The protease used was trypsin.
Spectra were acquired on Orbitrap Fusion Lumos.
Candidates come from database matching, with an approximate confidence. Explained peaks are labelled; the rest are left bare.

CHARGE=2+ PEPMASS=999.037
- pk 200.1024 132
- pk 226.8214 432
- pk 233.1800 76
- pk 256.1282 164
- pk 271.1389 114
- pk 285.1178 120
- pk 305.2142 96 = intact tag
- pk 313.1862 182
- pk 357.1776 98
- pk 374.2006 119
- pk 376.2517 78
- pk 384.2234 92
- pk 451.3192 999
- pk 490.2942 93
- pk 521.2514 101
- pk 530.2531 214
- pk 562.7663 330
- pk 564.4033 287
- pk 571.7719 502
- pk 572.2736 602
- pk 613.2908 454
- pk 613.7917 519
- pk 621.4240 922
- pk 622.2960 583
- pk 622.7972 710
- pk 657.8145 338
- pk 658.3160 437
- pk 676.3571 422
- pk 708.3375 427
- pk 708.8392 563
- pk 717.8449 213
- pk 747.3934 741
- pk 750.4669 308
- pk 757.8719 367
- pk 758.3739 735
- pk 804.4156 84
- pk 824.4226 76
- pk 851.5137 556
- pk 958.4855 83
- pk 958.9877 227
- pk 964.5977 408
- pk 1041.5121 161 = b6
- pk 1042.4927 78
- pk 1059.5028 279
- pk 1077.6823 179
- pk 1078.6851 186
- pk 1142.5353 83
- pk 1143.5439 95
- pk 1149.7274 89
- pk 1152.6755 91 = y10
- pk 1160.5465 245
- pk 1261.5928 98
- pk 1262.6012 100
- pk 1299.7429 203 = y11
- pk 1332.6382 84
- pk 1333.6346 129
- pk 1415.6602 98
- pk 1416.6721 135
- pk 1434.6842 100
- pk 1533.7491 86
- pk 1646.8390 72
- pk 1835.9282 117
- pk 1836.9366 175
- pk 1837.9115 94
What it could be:
- [TMTpro]-DYDFPVPVFVLPER	tentative, 60%